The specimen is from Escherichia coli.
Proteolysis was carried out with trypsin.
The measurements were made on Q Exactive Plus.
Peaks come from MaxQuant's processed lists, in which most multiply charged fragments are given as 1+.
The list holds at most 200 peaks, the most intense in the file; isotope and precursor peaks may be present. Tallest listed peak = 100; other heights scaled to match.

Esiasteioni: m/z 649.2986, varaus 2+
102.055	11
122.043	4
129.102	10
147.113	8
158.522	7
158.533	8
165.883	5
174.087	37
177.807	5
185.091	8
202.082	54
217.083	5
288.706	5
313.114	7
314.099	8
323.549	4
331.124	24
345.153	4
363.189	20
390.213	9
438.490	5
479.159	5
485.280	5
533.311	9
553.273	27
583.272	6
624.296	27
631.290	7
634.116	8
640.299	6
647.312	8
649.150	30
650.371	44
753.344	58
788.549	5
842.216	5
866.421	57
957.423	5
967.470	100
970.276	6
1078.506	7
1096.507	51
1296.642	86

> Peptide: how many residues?
The peptide has 11 residues.

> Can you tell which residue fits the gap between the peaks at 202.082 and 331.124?
The gap comes to 129.042. The residue that fits is glutamate (E), residue mass 129.043.

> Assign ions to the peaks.
147.113,y(1) +K
363.189,y(3) +SE
624.296,y(5) +NF
753.344,y(6) +E
866.421,y(7) +L
967.470,y(8) +T
1096.507,y(9) +E
202.082,b(2) +NS
331.124,b(3) +E
129.102,y(1)-H2O
1078.506,y(9)-H2O
583.272,y(10)-H2O++
313.114,b(3)-H2O
314.099,b(3)-NH3
174.087,a(2)
640.299,prec-H2O++
217.083,int SE
102.055,imm E

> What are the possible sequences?
1) NSETLENFSEK (confident)